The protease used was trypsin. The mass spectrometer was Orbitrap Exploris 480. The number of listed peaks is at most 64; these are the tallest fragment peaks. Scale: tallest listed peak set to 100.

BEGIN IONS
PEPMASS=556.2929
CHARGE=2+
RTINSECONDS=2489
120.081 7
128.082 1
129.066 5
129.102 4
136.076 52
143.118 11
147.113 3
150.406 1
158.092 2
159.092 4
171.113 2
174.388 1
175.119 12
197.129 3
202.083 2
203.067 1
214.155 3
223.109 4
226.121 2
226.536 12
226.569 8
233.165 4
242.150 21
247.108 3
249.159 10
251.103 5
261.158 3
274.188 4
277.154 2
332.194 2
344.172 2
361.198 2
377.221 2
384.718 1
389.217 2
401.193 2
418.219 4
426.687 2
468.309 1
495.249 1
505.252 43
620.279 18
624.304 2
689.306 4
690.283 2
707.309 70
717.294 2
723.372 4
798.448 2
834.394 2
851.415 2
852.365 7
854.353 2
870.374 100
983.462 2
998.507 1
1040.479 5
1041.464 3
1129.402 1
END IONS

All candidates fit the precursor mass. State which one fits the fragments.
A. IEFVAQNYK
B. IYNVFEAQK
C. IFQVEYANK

The answer is C, IFQVEYANK. Matched ions (b and y): 2 for A, 5 for B and 9 for C.

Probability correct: 99%
Fragment matches:
| m/z | ion |
|---|---|
| 147.113 | y1 |
| 332.194 | y3 |
| 495.249 | y4 |
| 624.304 | y5 |
| 723.372 | y6 |
| 998.507 | y8 |
| 261.158 | b2 |
| 389.217 | b3 |
| 851.415 | b7 |
| 129.102 | y1-H2O |
| 834.394 | b7-NH3 |
| 233.165 | a2 |
| 120.081 | imm(F) |
| 136.076 | imm(Y) |
Looks chimeric with: AGIYSDSGWR, 2+, precursor 556.26. Ions: b2 129.066, y1 175.119, b3 242.150, y2 361.198, y3 418.219, y4 505.252, y5 620.279, y6 707.309, y7 870.374, y8 983.462, y9 1040.479